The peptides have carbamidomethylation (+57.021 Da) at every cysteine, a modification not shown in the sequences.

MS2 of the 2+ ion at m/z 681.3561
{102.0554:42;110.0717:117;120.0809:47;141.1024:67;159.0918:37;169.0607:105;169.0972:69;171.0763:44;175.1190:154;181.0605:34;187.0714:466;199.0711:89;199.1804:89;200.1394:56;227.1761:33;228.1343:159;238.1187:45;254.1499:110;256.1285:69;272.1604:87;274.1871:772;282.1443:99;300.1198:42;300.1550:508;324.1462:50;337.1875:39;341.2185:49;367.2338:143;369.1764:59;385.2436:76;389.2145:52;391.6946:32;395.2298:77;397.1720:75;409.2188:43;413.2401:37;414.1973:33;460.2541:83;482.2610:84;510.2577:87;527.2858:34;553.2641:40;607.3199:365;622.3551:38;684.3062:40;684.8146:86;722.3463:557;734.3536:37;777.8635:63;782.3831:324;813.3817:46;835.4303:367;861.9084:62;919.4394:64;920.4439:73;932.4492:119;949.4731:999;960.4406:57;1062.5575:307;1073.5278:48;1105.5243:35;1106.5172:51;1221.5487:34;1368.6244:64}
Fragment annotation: a1 (102.0554); immonium F (120.0809); b2-H2O (169.0607); y1 (175.1190); b2 (187.0714); int LI-CO (199.1804); int IN-CO (200.1394); int LI (227.1761); int IN (228.1343); a3 (272.1604); y2 (274.1871); b3-H2O (282.1443); b3 (300.1550); int LIN (341.2185); a4 (385.2436); y3 (389.2145); b4-H2O (395.2298); b4 (413.2401); y4 (460.2541); b5-NH3 (510.2577); b5 (527.2858); y5 (607.3199); b6-H2O (622.3551); y6 (722.3463); y7 (835.4303); y8-NH3 (932.4492); y8 (949.4731); y9 (1062.5575)
Proposed peptides:
#1 EGLINLDFADVR: 0.99
Mods: none
Formula: C60H96N16O20
Theoretical neutral mass: 1360.6987 Da
Mass error: -0.8 ppm
Matched intensity: 71%
Cleavages seen: 10 of 11
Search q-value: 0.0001
Neutral mass: 1360.698 Da
Residues the ladder does not order: E1-G2

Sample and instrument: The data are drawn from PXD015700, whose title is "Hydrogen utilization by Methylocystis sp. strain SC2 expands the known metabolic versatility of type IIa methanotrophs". The sample was prepared from Methylocystis hydrogenophila. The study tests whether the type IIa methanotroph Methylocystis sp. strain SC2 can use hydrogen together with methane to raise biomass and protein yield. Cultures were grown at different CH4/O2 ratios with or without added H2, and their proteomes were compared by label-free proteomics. The sample: strain: SC2; material: cells. Proteins were subjected to digestion with trypsin. Acquisition instrument: Q Exactive.